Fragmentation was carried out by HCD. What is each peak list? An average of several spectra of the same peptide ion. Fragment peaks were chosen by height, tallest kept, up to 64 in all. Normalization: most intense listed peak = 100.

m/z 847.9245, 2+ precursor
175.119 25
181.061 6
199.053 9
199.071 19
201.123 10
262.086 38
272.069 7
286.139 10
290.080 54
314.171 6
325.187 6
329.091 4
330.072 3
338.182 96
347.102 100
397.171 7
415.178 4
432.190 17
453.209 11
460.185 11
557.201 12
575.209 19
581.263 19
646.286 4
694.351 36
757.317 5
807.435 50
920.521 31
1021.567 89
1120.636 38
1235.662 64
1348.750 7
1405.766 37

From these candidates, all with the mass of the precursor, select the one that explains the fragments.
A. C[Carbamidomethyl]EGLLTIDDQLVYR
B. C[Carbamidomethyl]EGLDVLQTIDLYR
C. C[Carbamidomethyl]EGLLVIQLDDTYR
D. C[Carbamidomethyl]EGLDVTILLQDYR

C[Carbamidomethyl]EGLDVTILLQDYR (D). How many b and y ions match? 9 for A, 11 for B, 8 for C and 16 for D.

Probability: 0.99
Matched peaks:
mz,ion
175.119,y1
338.182,y2
453.209,y3
581.263,y4
694.351,y5
807.435,y6
920.521,y7
1021.567,y8
1120.636,y9
1235.662,y10
1348.750,y11
1405.766,y12
290.080,b2
347.102,b3
460.185,b4
575.209,b5
272.069,b2-H2O
329.091,b3-H2O
557.201,b5-H2O
757.317,b7-H2O
262.086,a2
432.190,a4
201.123,internal VT
286.139,internal GLD
415.178,internal EGLD